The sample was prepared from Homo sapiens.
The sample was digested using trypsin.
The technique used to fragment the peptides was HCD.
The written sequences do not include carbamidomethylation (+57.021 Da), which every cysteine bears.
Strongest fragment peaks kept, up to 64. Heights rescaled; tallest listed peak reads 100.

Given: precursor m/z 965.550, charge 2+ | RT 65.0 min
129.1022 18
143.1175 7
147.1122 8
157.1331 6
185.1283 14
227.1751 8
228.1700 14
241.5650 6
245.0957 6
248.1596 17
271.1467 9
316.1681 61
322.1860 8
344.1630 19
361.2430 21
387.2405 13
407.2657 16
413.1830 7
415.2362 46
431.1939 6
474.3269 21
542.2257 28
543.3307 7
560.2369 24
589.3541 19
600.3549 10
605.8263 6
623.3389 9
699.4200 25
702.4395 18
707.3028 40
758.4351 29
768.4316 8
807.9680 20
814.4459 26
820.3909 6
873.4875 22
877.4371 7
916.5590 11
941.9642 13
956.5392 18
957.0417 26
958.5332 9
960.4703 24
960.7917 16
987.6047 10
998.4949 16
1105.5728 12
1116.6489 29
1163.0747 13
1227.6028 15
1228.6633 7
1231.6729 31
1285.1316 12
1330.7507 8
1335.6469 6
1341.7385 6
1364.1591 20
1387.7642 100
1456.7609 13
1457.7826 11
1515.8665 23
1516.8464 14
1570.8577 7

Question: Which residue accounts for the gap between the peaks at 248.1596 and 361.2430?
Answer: Gap of 113.0834 observed, consistent with residue mass 113.0841 for leucine or isoleucine (L/I).

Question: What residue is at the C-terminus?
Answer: Residue: lysine (K).

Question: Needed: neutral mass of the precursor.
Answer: Mass (neutral) 1929.085 Da, computed as (m/z − 1.00728) × 2.

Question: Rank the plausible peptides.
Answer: AIMVKGVDEATIIDILTK
Reliability: 99%
Alternative assignments: none found

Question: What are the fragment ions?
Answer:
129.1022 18 y_1-H2O
143.1175 7 unknown
147.1122 8 y_1
157.1331 6 a_2
185.1283 14 b_2
227.1751 8 internal II
228.1700 14 internal VK
241.5650 6 unknown
245.0957 6 unknown
248.1596 17 y_2
271.1467 9 unknown
316.1681 61 b_3
322.1860 8 unknown
344.1630 19 unknown
361.2430 21 y_3
387.2405 13 a_4
407.2657 16 unknown
413.1830 7 unknown
415.2362 46 b_4
431.1939 6 unknown
474.3269 21 y_4
542.2257 28 unknown
543.3307 7 b_5
560.2369 24 unknown
589.3541 19 y_5
600.3549 10 b_6
605.8263 6 b_12-H2O(2+)
623.3389 9 unknown
699.4200 25 b_7
702.4395 18 y_6
707.3028 40 unknown
758.4351 29 y_14(2+)
768.4316 8 unknown
807.9680 20 y_15(2+)
814.4459 26 b_8
820.3909 6 unknown
873.4875 22 y_16(2+)
877.4371 7 unknown
916.5590 11 unknown
941.9642 13 unknown
956.5392 18 precursor-H2O(2+)
957.0417 26 precursor-NH3(2+)
958.5332 9 unknown
960.4703 24 unknown
960.7917 16 unknown
987.6047 10 y_9
998.4949 16 unknown
1105.5728 12 unknown
1116.6489 29 y_10
1163.0747 13 unknown
1227.6028 15 unknown
1228.6633 7 b_12
1231.6729 31 y_11
1285.1316 12 unknown
1330.7507 8 y_12
1335.6469 6 unknown
1341.7385 6 b_13
1364.1591 20 unknown
1387.7642 100 y_13
1456.7609 13 b_14
1457.7826 11 unknown
1515.8665 23 y_14
1516.8464 14 unknown
1570.8577 7 unknown

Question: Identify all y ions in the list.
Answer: y1, y2, y3, y4, y5, y6, y9, y10, y11, y12, y13, y14, y15 and y16.

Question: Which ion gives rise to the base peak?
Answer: m/z 1387.7642 corresponds to y_13, i.e. the last 13 residues (GVDEATIIDILTK), charge 1+.